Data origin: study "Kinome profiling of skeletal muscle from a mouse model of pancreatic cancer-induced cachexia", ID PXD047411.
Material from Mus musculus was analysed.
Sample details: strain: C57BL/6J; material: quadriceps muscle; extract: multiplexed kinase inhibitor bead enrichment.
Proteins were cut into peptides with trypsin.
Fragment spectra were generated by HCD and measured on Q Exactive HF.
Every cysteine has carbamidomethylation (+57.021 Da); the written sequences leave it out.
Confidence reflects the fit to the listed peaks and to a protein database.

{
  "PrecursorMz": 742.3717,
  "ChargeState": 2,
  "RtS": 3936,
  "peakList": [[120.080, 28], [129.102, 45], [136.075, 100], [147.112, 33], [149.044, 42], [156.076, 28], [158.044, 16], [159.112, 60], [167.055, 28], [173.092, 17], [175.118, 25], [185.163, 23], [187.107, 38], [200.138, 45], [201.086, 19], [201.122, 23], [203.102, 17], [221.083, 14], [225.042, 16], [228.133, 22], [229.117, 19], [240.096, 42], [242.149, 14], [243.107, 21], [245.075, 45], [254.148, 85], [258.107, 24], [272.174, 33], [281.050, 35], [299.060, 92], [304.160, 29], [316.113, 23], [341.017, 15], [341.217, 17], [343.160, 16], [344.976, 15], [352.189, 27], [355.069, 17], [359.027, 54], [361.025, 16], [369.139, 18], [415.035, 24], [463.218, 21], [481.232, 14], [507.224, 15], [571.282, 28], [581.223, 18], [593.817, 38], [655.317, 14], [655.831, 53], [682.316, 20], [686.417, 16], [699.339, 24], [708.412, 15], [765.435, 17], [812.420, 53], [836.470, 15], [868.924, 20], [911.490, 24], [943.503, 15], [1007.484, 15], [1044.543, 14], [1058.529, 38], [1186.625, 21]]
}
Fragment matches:
159.11	a2
812.42	y7
187.11	b2
156.08	y1
571.28	y5
911.49	y8
699.34	y6
243.11	y2
682.32	y6-NH3
Candidate: SVEQEVIQSQLSH
Probability correct: 0.99
Mods: none
Bond coverage: 7 of 12
Protein: Dystrophin (Dmd, P11531)
Protein's organism: Mus musculus
Observed mass: 1482.729 Da
Order not shown by the fragments: S1-V2, E3-E5, S9-L11